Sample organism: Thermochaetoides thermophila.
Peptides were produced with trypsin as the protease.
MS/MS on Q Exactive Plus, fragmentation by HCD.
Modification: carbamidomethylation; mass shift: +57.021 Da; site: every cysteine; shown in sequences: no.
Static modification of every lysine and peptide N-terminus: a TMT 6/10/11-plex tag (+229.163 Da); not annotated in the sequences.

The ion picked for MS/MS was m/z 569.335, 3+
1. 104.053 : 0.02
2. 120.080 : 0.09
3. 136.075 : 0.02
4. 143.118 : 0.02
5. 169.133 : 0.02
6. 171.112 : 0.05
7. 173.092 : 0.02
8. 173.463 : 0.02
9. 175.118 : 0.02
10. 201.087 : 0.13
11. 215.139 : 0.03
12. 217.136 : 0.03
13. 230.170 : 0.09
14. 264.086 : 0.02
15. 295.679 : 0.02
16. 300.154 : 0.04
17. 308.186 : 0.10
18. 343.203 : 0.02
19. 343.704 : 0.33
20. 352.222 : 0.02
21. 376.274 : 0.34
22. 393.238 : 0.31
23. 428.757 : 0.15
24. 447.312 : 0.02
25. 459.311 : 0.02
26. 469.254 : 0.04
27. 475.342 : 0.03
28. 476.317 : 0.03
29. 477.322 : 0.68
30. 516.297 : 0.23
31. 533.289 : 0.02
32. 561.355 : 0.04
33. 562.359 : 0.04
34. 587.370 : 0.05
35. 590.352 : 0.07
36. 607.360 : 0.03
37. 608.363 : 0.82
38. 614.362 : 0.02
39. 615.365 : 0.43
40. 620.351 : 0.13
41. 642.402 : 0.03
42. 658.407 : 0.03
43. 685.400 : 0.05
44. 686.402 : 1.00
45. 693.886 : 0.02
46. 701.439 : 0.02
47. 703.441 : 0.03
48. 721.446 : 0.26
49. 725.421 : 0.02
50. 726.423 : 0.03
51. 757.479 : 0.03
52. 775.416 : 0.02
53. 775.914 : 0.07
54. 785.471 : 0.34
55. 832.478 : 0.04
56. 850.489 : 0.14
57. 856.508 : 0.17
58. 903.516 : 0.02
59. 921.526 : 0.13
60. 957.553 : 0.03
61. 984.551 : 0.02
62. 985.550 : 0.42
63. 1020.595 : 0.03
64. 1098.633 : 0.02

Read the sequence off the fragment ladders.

Precursor: m/z 569.335; charge: 3+; neutral mass: 1704.983 Da.

y ladder as read from the C-terminus, with water plus a proton (19.018) as the base:
y1 376.274: +357.256 = K(+229.16)
y2 477.322: +101.048 = T
y3 608.363: +131.041 = M
y4 721.446: +113.083 = L/I
y5 850.489: +129.043 = E
y6 921.526: +71.037 = A
y7 1020.595: +99.069 = V
Beyond the last y ion, up to the whole peptide (MH+): 685.40 = a gap (residues unknown)

Here is the b series, read from the N-terminus and starting from a proton (1.007):
b? 516.297: +515.290 = a gap (residues unknown)
b? 615.365: +99.068 = V
b? 686.402: +71.037 = A
b? 785.471: +99.069 = V
b? 856.508: +71.037 = A
b? 985.550: +129.042 = E
b? 1098.633: +113.083 = L/I
End of the b ladder to MH+ - H2O: 589.35 = a gap (residues unknown)

These steps get as far as [gap 515.290]VAVAELMTK, leaving the gaps open. Read L as L or I.

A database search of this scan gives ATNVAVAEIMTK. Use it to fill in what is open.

515.290: [TMT6plex]-ATN, 515.291 by calculation
Peptide mass: 1704.985 Da (calculated).

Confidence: 0.99
Explained peaks: 104.05 (immonium M); 143.12 (VA-CO internal); 171.11 (VA internal); 173.09 (AE-CO internal); 201.09 (AE internal); 230.17 (whole tag); 295.68 (y3-H2O(2+)); 300.15 (VAE internal); 352.22 (y4-H2O(2+)); 376.27 (y1); 459.31 (y2-H2O); 477.32 (y2); 516.30 (b3); 587.37 (a4); 590.35 (y3-H2O); 608.36 (y3); 615.37 (b4); 658.41 (a5); 686.40 (b5); 703.44 (y4-H2O); 721.45 (y4); 757.48 (a6); 785.47 (b6); 832.48 (y5-H2O); 850.49 (y5); 856.51 (b7); 903.52 (y6-H2O); 921.53 (y6); 957.55 (a8); 985.55 (b8); 1020.60 (y7); 1098.63 (b9)